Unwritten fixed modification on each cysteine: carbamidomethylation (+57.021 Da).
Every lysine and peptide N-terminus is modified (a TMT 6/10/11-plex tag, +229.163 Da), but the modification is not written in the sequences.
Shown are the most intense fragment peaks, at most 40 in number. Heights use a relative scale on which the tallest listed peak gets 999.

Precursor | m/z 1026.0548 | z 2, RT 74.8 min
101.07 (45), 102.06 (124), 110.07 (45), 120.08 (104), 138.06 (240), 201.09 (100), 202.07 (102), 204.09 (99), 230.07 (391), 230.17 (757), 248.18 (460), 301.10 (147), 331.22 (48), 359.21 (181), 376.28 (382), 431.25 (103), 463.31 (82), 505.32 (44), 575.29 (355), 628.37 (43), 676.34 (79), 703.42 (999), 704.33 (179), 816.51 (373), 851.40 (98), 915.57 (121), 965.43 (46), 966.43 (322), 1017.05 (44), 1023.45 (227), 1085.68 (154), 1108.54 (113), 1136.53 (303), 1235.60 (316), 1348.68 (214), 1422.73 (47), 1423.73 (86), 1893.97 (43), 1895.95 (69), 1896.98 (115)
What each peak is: 102.06: imm. E, 120.08: imm. F, 230.17: cleaved tag, 331.22: a1, 359.21: b1, 376.28: y1, 505.32: y2, 575.29: b3, 676.34: a4, 703.42: y4, 704.33: b4, 816.51: y5, 851.40: b5, 915.57: y6, 966.43: b6, 1017.05: p-H2O++, 1023.45: b7, 1085.68: y8, 1108.54: a8, 1136.53: b8, 1235.60: b9, 1348.68: b10
Best candidate: ETDEFDGLVLPTEK
Posterior probability: 0.99
Modified residues: only the fixed ones | Theoretical neutral mass: 2050.0876 Da | Precursor error: +3.6 ppm | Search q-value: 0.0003 | Source protein: Osteoclast-stimulating factor 1 (sh3d21, A0A669F5W7) | Protein positions: 370-383 | Protein's organism: Oreochromis niloticus | Measured neutral mass: 2050.095 Da | Order not shown by the fragments: T2-D3, P11-T12

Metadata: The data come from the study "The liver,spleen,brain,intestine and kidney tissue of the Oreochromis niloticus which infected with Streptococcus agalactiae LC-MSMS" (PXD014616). Organism: Oreochromis niloticus niloticus. Recorded for this sample: fraction: 5. Enzyme: trypsin. Instrument: Q Exactive, HCD.